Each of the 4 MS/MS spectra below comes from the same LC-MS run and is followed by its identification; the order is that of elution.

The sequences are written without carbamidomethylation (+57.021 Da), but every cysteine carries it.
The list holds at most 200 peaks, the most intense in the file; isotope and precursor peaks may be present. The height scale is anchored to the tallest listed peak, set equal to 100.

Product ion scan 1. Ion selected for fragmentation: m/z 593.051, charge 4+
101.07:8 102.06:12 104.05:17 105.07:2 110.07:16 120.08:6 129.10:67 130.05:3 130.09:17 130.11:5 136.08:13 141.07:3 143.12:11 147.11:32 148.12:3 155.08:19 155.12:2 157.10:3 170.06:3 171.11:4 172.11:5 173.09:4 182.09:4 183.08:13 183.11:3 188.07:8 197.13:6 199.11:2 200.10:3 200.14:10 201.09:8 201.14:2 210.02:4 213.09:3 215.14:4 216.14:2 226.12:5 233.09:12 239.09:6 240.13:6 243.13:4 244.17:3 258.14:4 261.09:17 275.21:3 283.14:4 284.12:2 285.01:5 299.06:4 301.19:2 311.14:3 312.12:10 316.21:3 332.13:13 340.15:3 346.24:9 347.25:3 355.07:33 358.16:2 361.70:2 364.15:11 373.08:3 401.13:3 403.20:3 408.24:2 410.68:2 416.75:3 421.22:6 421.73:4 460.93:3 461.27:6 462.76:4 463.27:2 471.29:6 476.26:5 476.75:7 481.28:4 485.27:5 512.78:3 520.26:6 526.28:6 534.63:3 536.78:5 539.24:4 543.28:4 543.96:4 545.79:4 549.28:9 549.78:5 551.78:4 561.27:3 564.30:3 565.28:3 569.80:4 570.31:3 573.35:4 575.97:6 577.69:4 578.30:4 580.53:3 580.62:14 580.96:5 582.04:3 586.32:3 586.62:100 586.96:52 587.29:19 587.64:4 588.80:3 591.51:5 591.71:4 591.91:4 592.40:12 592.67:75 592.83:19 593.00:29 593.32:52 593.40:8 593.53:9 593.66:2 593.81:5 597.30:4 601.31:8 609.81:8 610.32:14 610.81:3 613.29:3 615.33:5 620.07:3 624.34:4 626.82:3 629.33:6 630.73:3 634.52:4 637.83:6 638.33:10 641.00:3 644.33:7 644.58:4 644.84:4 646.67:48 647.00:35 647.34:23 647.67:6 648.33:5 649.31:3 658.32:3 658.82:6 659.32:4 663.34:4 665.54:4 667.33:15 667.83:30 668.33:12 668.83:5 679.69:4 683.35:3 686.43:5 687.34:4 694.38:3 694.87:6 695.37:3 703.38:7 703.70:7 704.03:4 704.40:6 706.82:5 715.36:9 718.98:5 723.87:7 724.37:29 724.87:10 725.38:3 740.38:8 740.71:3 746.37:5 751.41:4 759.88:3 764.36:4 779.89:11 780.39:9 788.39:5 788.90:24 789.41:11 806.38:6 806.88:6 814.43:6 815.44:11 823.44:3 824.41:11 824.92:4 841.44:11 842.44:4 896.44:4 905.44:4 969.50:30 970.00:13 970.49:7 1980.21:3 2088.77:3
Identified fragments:
Q immonium 101.07
E immonium 102.06
M immonium 104.05
y1-H2O 129.10
y1-NH3 130.09
y1-H2O iso1 130.11
y1 147.11
y1 iso1 148.12
a2 233.09
b2 261.09
internal PEG 284.12
b3 332.13
y8++ 421.22
y8++ iso1 421.73
y9-NH3++ 476.75
y9++ 485.27
internal ERKE 543.28
y15+++ 575.97
b10++ 578.30
y17+++ 646.67
y17+++ iso1 647.00
y17+++ iso2 647.34
y17+++ iso3 647.67
y18+++ 679.69
y20+++ 746.37
y8-H2O 823.44
y8-NH3 824.41
y8 841.44
y8 iso1 842.44
y17++ 969.50
y17++ iso1 970.00
Suggested sequence: MEAVPDVERKEDKPEGQSPVK isolated at M+1 (confidence 90%)

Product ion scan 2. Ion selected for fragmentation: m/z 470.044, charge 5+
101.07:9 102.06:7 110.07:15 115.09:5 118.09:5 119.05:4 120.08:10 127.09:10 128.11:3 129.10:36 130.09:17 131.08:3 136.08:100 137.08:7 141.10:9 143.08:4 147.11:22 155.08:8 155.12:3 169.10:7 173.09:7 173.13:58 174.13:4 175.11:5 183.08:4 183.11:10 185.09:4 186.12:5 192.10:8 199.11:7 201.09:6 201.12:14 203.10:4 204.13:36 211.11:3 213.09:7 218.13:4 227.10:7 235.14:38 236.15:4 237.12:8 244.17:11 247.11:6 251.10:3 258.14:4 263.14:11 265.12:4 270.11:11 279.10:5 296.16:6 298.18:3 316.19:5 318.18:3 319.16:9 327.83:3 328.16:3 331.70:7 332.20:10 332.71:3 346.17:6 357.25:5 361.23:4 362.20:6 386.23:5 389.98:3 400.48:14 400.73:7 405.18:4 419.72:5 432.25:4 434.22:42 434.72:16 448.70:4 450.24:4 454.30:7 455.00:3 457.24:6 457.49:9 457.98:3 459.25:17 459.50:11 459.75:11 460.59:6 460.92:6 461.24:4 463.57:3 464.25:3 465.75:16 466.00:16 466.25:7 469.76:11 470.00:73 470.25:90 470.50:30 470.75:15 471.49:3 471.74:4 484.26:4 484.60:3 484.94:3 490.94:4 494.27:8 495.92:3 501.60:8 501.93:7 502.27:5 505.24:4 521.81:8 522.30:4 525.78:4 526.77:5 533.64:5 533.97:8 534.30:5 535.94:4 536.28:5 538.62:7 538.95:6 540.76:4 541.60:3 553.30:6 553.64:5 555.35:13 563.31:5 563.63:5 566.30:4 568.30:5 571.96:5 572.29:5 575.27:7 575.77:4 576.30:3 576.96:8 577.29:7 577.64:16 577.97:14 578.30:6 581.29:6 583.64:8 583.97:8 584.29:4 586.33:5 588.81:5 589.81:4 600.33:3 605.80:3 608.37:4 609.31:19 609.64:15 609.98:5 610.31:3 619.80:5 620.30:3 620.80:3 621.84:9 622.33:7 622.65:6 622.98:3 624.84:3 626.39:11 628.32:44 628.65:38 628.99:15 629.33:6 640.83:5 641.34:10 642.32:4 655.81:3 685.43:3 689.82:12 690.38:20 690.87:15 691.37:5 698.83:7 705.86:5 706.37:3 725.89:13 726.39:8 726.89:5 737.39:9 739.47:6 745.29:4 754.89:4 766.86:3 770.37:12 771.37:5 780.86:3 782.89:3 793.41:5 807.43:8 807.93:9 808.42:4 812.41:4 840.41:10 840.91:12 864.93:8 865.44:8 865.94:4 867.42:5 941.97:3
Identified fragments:
E immonium 102.06
H immonium 110.07
y1-H2O 129.10
y1-NH3 130.09
Y immonium 136.08
Y immonium iso1 137.08
y1 147.11
y2-H2O 186.12
y2 204.13
a2 235.14
a2 iso1 236.15
internal TVG 258.14
b2 263.14
internal GPD 270.11
y3 319.16
b3-H2O 346.17
y4 432.25
y13+++ 460.59
y13+++ iso1 460.92
y14+++ 484.26
y14+++ iso1 484.60
y10++ 521.81
y10++ iso1 522.30
y15+++ 538.62
y15+++ iso1 538.95
y16+++ 576.96
y16+++ iso1 577.29
y11++ 586.33
y6 600.33
y17+++ 609.31
y17+++ iso1 609.64
y17+++ iso2 609.98
y17+++ iso3 610.31
y12++ 621.84
y18+++ 628.32
y18+++ iso1 628.65
y18+++ iso2 628.99
y18+++ iso3 629.33
y13++ 690.38
y13++ iso1 690.87
y13++ iso2 691.37
y14++ 725.89
y14++ iso1 726.39
y15++ 807.43
y15++ iso1 807.93
y16++ 864.93
y18++ 941.97
Suggested sequence: VYTVGPDYAHAEARKSPALDGK isolated at M+1 (confidence 99%)

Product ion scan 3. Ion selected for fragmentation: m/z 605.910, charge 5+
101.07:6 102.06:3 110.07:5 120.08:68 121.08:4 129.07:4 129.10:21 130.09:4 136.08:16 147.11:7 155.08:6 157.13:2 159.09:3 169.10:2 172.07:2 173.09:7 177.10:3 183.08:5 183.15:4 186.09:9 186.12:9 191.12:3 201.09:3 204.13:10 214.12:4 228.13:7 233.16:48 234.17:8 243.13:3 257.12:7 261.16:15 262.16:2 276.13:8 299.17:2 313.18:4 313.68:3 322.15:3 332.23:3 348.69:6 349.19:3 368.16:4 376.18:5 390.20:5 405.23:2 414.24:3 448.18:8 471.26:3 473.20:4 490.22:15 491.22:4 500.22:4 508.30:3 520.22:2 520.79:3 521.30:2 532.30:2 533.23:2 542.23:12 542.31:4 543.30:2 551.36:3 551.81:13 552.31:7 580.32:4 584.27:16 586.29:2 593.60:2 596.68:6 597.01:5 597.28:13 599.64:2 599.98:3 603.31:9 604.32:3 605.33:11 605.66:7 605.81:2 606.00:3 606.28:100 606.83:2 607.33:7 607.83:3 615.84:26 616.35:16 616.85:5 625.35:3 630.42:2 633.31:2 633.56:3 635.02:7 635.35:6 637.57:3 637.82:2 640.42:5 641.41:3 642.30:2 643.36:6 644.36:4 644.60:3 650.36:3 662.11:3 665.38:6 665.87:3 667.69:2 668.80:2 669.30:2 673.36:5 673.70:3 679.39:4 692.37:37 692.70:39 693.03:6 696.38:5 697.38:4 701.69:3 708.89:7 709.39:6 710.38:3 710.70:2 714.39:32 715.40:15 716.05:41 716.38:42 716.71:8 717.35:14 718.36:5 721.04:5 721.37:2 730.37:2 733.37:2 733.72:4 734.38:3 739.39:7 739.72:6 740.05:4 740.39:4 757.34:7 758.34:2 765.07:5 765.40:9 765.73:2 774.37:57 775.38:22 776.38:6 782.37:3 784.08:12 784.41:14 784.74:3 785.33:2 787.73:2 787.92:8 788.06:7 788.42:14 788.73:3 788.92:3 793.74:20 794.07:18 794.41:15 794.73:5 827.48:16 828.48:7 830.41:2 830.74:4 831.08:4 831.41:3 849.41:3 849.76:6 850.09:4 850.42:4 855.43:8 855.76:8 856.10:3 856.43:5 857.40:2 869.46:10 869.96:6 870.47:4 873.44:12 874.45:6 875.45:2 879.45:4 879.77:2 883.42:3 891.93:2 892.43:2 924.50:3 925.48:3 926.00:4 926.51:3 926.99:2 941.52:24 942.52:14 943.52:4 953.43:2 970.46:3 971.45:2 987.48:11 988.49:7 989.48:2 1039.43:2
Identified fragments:
Q immonium 101.07
E immonium 102.06
H immonium 110.07
F immonium 120.08
F immonium iso1 121.08
y1-H2O 129.10
y1-NH3 130.09
Y immonium 136.08
y1 147.11
y2-H2O 186.12
y2 204.13
a2 233.16
a2 iso1 234.17
internal AGQ 257.12
b2 261.16
b2 iso1 262.16
y3 332.23
b3 390.20
y9++ 508.30
y5 532.30
y10-NH3++ 543.30
y10++ 551.81
y10++ iso1 552.31
y11++ 615.84
y11++ iso1 616.35
y11++ iso2 616.85
y12++ 665.38
y13++ 708.89
y13++ iso1 709.39
y20+++ 739.39
y20+++ iso1 739.72
y15++ 787.92
y15++ iso1 788.42
y15++ iso2 788.92
y21+++ 793.74
y21+++ iso1 794.07
y21+++ iso2 794.41
b23+++ 855.43
b23+++ iso1 855.76
b23+++ iso2 856.10
b23+++ iso3 856.43
y16++ 869.46
y16++ iso1 869.96
y16++ iso2 870.47
y17++ 926.00
y17++ iso1 926.51
Suggested sequence: FIEAGQYNNHLYGTSVQSVREVAEKGK isolated at M+1 (confidence 95%)

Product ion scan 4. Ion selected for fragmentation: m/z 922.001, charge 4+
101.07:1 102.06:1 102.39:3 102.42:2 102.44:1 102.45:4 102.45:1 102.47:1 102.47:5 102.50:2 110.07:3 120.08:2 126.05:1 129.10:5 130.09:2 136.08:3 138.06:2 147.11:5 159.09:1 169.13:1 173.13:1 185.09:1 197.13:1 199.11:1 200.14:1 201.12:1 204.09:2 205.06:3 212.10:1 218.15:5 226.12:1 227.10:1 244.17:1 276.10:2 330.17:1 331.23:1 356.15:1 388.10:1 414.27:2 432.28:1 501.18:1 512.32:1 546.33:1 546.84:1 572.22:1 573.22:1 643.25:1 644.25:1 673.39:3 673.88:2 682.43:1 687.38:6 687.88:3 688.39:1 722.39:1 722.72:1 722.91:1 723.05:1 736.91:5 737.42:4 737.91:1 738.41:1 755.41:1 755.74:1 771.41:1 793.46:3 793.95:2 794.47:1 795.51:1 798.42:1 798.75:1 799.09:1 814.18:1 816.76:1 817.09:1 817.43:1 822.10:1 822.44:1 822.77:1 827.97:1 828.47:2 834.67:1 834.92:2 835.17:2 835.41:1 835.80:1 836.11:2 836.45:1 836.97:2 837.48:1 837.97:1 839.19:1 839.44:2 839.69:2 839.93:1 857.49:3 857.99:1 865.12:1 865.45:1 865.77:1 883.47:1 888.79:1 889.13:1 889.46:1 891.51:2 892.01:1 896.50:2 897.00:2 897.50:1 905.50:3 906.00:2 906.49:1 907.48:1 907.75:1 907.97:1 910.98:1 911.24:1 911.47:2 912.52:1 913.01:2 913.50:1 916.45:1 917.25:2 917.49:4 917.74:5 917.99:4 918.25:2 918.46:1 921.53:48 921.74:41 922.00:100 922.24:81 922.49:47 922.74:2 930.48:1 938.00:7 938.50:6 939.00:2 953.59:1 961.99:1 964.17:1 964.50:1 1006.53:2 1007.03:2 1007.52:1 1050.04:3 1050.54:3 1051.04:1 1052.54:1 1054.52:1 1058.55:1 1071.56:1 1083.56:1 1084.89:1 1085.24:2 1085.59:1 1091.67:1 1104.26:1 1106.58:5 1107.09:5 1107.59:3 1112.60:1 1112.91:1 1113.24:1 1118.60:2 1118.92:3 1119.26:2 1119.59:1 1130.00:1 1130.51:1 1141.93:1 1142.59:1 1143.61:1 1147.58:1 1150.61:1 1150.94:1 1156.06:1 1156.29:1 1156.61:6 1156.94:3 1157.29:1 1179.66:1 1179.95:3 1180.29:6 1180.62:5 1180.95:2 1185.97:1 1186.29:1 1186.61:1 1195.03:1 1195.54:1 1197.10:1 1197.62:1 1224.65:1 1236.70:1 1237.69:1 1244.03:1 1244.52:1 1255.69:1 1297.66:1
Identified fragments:
E immonium 102.06
H immonium 110.07
y1-H2O 129.10
y1-NH3 130.09
Y immonium 136.08
y1 147.11
internal PE-CO 199.11
y2-H2O 200.14
y2-NH3 201.12
y2 218.15
internal PE 227.10
y3 331.23
internal PEE 356.15
y4-H2O 414.27
y4 432.28
b4 512.32
y10++ 546.33
y10++ iso1 546.84
b6 682.43
b13++ 687.38
b13++ iso1 687.88
b13++ iso2 688.39
b20+++ 722.39
b20+++ iso1 722.72
b20+++ iso2 723.05
b14++ 736.91
b14++ iso1 737.42
b14++ iso2 737.91
b21+++ 755.41
b21+++ iso1 755.74
b15++ 793.46
b15++ iso1 793.95
b7 795.51
b22+++ 798.42
b22+++ iso1 798.75
b22+++ iso2 799.09
y22+++ 816.76
y22+++ iso1 817.09
y22+++ iso2 817.43
b23+++ 822.10
b23+++ iso1 822.44
b23+++ iso2 822.77
b16-H2O++ 827.97
b16-NH3++ 828.47
b16++ 836.97
b24+++ 865.12
b24+++ iso1 865.45
b25+++ 888.79
b17-H2O++ 896.50
b17-H2O++ iso1 897.00
b17-H2O++ iso2 897.50
b17++ 905.50
b17++ iso1 906.00
parent-H2O++++ 917.25
parent-NH3++++ 917.49
parent-NH3++++ iso1 917.74
parent-NH3++++ iso2 917.99
parent-NH3++++ iso3 918.25
parent++++ 921.74
parent++++ iso1 922.00
parent++++ iso2 922.24
parent++++ iso3 922.49
y17++ 938.00
y17++ iso1 938.50
y17++ iso2 939.00
y18++ 1006.53
y18++ iso1 1007.03
y19++ 1050.04
y19++ iso1 1050.54
y19++ iso2 1051.04
b30+++ 1084.89
y10 1091.67
y20++ 1106.58
y20++ iso1 1107.09
y20++ iso2 1107.59
b31+++ 1118.60
b32+++ 1156.29
b11 1179.66
b33+++ 1179.95
b33+++ iso1 1180.29
b33+++ iso2 1180.62
b33+++ iso3 1180.95
y22++ 1224.65
b12 1236.70
b12 iso1 1237.69
Suggested sequence: RLLELGITGPEGHVLSHPEEVEAEAVYRAVTIAK isolated at M+1 (confidence 90%)

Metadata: The biological material was derived from Homo sapiens. Recorded for this sample: material: brain; extract: sarkosyl-insoluble fraction; clinical group: Parkinson's disease; method: label-free LC-MS/MS, Q Exactive Plus. Proteins were digested with trypsin. Fragmentation technique: HCD.